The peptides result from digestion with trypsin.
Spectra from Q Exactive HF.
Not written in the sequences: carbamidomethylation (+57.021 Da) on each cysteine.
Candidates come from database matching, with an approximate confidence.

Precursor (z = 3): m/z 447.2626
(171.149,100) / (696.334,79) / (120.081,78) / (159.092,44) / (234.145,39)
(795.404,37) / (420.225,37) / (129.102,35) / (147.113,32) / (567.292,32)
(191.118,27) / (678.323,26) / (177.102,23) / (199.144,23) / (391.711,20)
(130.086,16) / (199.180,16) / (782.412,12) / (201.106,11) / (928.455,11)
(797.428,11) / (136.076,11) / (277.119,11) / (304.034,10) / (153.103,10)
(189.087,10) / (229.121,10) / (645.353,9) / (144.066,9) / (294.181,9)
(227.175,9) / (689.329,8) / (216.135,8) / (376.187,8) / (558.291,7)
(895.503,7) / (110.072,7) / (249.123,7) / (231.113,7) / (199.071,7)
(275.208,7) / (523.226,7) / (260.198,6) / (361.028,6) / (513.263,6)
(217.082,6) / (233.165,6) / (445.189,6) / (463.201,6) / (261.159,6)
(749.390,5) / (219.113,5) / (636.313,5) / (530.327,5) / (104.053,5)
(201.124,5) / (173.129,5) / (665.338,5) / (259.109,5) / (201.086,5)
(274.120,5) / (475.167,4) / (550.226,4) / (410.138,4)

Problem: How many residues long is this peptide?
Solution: 12 residues.

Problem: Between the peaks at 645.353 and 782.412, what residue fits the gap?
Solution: For a gap of 137.059, the match is histidine (H), with residue mass 137.059.

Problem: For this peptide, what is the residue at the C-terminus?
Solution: Lysine, K.

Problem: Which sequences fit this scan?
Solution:
- AFILLHDNGVIK (0.99)

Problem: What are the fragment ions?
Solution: 110.072 is imm. H, 120.081 is imm. F, 129.102 is y1-18, 130.086 is y1-17, 147.113 is y1, 191.118 is a2, 201.106 is b2-18, 219.113 is b2, 260.198 is y2, 391.711 is y7^2, 530.327 is y5, 645.353 is y6, 782.412 is y7, 895.503 is y8

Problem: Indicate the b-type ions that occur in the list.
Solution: b2.

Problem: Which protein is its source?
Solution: Lipoprotein (HCBAA847_2157, A0AAI8QI34), residues 149 to 160.

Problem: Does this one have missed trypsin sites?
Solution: None.